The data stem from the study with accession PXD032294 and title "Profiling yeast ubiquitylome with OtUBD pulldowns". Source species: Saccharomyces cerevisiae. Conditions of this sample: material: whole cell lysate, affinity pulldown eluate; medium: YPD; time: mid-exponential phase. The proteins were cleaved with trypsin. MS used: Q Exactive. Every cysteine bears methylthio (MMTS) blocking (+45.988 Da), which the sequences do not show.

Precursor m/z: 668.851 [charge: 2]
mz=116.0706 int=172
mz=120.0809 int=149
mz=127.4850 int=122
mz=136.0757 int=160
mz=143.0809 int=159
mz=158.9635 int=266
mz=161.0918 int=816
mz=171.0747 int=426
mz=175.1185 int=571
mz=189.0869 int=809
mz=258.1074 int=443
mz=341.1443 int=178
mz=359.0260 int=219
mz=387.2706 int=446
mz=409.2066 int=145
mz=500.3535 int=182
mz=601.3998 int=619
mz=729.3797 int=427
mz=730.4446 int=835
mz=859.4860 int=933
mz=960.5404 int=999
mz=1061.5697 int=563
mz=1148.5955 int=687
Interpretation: TSSTTEETILVR
How sure: very strong, 99%
PTMs: none; Theoretical neutral mass: 1335.6882 Da; Explained intensity: 74%; Source protein: Ribosomal lysine N-methyltransferase 1 (RKM1, Q08961); Location: 571-582; Organism: Saccharomyces cerevisiae; Residues whose order the peaks leave open: T1-S2, L10-V11
Ion assignments: 175.1185: y1 | 387.2706: y3 | 500.3535: y4 | 601.3998: y5 | 730.4446: y6 | 859.4860: y7 | 960.5404: y8 | 1061.5697: y9 | 189.0869: b2 | 171.0747: b2-H2O | 258.1074: b3-H2O | 161.0918: a2